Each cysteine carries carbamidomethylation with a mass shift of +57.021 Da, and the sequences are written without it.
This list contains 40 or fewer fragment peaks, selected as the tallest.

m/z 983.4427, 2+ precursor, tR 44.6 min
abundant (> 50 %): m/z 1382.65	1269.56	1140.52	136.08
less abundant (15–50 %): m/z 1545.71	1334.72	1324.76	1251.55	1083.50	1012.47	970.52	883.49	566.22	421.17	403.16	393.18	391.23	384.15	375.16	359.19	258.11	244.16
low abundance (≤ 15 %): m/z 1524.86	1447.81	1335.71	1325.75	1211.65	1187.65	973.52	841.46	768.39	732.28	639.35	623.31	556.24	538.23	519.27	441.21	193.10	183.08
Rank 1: EAGYYLEGAEDETFFPK [99%]
Mods: none | Monoisotopic mass: 1964.8680 Da | Error: +1.5 ppm | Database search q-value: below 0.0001 | From protein: Phenylalanine--tRNA ligase beta subunit (NEZAVI_LOCUS14094, A0A9P0HQ38) | Protein positions: 530-546 | Taxon: Nezara viridula | Observed mass: 1964.871 Da | Order not shown by the fragments: E1-G3, E10-D11, T13-F14, P16-K17
Fragment annotation: 244.16 y2, 391.23 y3, 639.35 y5, 768.39 y6, 1012.47 y8, 1083.50 y9, 1140.52 y10, 1269.56 y11, 1382.65 y12, 1545.71 y13, 258.11 b3, 421.17 b4, 1251.55 y11-H2O, 183.08 b2-H2O, 403.16 b4-H2O, 566.22 b5-H2O, 393.18 a4, 384.15 internal-GYY, 136.08 Y immonium

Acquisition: The origin of the sample is Nezara viridula. Conditions of this sample: material: salivary glands; sex and stage: mature female; extract: soluble protein extract, trypsin digest. Digestion protease: trypsin. Measured on Q Exactive Plus.